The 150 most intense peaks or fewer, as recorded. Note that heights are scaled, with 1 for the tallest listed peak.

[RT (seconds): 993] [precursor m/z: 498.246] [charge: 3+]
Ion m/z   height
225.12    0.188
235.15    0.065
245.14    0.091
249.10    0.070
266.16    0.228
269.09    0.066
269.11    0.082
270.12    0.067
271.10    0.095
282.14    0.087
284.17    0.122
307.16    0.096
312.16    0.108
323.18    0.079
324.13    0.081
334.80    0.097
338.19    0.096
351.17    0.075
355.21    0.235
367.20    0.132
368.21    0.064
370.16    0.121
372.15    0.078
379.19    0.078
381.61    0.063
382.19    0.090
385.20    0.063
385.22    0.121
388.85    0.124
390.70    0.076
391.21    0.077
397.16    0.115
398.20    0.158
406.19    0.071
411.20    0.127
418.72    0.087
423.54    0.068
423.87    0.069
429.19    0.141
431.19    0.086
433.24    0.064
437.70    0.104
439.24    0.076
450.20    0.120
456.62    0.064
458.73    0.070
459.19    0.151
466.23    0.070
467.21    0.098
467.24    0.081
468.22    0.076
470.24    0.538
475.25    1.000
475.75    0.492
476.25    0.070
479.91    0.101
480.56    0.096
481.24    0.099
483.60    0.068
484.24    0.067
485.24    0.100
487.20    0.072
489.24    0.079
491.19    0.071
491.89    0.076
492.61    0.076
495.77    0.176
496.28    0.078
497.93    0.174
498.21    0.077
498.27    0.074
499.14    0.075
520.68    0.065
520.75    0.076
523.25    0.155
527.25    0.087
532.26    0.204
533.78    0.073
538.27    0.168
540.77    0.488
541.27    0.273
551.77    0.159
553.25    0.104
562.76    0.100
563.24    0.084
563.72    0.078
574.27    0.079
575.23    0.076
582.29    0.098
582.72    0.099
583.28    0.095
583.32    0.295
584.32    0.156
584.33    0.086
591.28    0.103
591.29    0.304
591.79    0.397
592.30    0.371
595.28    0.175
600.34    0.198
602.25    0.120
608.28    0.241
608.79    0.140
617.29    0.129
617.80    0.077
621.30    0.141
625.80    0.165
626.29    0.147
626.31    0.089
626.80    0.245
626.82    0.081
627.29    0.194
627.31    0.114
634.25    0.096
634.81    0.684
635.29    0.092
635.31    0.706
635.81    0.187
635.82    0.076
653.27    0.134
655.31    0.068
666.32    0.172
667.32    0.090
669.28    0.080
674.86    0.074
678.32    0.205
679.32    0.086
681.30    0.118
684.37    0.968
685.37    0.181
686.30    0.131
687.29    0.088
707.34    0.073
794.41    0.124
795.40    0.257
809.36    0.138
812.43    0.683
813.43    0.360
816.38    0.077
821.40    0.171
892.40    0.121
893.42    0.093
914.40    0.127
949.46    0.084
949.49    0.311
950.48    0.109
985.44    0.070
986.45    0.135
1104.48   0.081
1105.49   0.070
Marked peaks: y2 +HK (284.17); y3 +A (355.21); y4 +D (470.24); y5 +L (583.32); y6 +T (684.37); y7 +Q (812.43); y8 +H (949.49); y8^2 (475.25); y9^2 +M (540.77); y10^2 +T (591.29); y11^2 +S (634.81); y11^3 (423.54); b2 +[Glu->pyro-Glu]-EL (225.12); b3 +S (312.16); b6 +TMH (681.30); b7 +Q (809.36); y2-18 (266.16); y3-17 (338.19); y7-18 (794.41); y7-17 (795.40); y7-17^2 (398.20); y8-18^2 (466.23); y9-17^2 (532.26); y10-18^2 (582.29); y11-18^2 (625.80); y11-17^2 (626.29); b8-18 (892.40); MH internal (269.11); DAH internal (324.13); TMH internal (370.16); MHQ internal (397.16); TMHQ internal (498.21); y8^2 iso1 (475.75); y8^2 iso2 (476.25); y9^2 iso1 (541.27); y10^2 iso1 (591.79); y10^2 iso2 (592.30); y11^2 iso1 (635.31); y11^2 iso2 (635.81); y6 iso1 (685.37); y7 iso1 (813.43)
Top candidate: [Glu->pyro-Glu]-ELSTMHQTLDAHK [70%]
Measured neutral mass: 1491.716 Da

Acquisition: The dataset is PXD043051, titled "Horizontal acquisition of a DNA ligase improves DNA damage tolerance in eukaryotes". The biological material was derived from Adineta vaga. Sample details: material: whole animal soluble protein extract. Cleavage enzyme: trypsin. The mass spectrometer used for acquisition was timsTOF Pro.